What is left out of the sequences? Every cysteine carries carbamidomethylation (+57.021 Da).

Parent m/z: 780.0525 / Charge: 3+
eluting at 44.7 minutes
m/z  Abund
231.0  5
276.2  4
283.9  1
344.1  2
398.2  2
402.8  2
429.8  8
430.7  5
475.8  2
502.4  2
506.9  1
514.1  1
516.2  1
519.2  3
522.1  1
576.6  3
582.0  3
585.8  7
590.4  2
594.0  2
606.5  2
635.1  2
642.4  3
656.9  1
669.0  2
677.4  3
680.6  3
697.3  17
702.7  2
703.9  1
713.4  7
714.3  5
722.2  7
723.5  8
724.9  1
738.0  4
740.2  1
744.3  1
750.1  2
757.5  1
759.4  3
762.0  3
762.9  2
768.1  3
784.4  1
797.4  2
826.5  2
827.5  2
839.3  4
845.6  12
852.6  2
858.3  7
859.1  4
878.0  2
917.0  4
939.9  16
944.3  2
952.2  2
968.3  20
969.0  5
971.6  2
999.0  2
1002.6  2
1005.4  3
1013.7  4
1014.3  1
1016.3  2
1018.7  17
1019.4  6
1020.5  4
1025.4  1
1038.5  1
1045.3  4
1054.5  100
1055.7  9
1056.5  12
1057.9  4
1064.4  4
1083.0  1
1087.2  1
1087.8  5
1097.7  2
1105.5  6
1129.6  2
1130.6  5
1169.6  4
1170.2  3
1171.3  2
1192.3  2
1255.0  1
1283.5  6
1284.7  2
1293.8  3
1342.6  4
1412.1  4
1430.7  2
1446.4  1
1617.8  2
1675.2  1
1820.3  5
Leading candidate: TEATGYGLVYYTQEMLKAN(+0.98)GK (fairly confident); else TEATGYGLVYYTQ(+0.98)EMLKANGK (doubtful)
The fragments leave the site open.
Modifications: deamidation on N19
Calculated mass: 2337.1199 Da
Share of listed intensity explained: 46%
Backbone bonds with an ion: 7 of 20
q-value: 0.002
Species: Trichococcus patagoniensis
Observed mass: 2337.136 Da
Order not fixed by the main ion series: T1-E2, G7-Y10, Y11-T12, Q13-K21
Annotation (best match): 231.0 (b(2)) | 519.2 (b(10)-H2O^2) | 642.4 (y(11)^2) | 697.3 (y(19)-H2O^3) | 845.6 (b(15)-H2O^2) | 858.3 (y(15)^2) | 939.9 (y(16)^2) | 968.3 (y(17)^2) | 1018.7 (y(18)^2) | 1019.4 (y(9)) | 1020.5 (y(9) 13C) | 1054.5 (y(19)^2) | 1283.5 (y(11))

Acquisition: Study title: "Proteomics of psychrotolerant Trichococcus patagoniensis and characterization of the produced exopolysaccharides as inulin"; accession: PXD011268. The sample was taken from Trichococcus patagoniensis. Conditions of this sample: strain: DSM 18806T; material: cells; treatment: growth at 30 °C; extract: French press lysate, in-gel tryptic digest; fraction: gel slice b. The sample was digested using trypsin. Spectra were recorded on LTQ Orbitrap using CID fragmentation. Fragment masses are of low resolution, good to about 0.5 m/z.